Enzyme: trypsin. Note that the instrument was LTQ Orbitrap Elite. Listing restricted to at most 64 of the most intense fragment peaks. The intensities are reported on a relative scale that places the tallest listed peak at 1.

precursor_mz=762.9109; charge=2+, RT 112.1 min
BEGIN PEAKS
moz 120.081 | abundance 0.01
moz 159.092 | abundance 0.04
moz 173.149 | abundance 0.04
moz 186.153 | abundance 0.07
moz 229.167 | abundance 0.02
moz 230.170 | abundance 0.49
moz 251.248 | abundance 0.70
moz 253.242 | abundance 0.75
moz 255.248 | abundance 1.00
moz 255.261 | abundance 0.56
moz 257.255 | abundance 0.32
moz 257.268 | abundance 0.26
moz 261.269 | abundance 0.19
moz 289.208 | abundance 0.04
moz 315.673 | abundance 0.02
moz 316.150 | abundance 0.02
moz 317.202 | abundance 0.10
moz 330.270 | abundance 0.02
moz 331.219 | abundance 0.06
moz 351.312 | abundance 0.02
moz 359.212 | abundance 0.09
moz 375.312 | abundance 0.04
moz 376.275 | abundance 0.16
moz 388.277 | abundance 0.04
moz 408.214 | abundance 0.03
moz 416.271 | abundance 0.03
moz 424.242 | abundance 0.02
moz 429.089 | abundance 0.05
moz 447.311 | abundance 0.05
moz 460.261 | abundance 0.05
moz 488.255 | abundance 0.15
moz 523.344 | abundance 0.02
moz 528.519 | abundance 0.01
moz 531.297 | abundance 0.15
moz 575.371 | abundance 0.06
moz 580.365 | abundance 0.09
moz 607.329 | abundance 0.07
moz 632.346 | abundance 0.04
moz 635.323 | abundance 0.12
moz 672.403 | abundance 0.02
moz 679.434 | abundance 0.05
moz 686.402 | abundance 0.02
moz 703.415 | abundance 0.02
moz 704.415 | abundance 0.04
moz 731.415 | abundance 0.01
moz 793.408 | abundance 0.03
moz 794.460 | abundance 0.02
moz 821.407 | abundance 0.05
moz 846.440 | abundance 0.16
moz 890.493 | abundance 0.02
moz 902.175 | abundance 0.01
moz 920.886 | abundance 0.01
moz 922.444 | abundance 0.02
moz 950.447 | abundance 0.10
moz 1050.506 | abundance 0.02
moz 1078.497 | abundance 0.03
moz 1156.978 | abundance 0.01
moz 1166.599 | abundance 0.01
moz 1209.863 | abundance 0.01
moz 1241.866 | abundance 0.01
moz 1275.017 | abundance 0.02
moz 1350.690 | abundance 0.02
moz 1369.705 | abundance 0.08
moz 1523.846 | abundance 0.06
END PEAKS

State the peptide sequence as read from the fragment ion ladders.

In neutral form, the 2+ precursor at m/z 762.9109 has a mass of 1523.807 Da.

The y ions, taken from the C-terminus, build up from water plus a proton (19.018):
y1 376.275: +357.257 = K(+229.16)
y2 447.311: +71.036 = A
y3 575.371: +128.060 = Q
y4 704.415: +129.044 = E
y5 890.493: +186.078 = W
y7 1166.599: +276.106 = a gap consistent with E + F
MH+ exceeds the last y ion by 358.22, corresponding to E with the terminal +229.16

The b series is read from the N-terminus and starts from a proton (1.007):
b1 359.212: +358.205 = E with the terminal +229.16
b2 488.255: +129.043 = E
b3 635.323: +147.068 = F
b4 821.407: +186.084 = W
b5 950.447: +129.040 = E
b6 1078.497: +128.050 = Q
Last b -> MH+ - H2O (whole peptide): 428.31 = a gap consistent with A + K(+229.16)

matched_peptide = [TMT6plex]-EEFWEQAK[TMT6plex]; calculated_mass = 1523.803 Da.

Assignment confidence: 0.99
Fragment annotation:
immonium F	120.081
immonium W	159.092
whole tag	230.170
a1	331.219
b1	359.212
y1	376.275
y2	447.311
a2	460.261
b2	488.255
y3	575.371
a3	607.329
b3	635.323
y4-H2O	686.402
y4	704.415
a4	793.408
b4	821.407
y5	890.493
a5	922.444
b5	950.447
a6	1050.506
b6	1078.497
y7	1166.599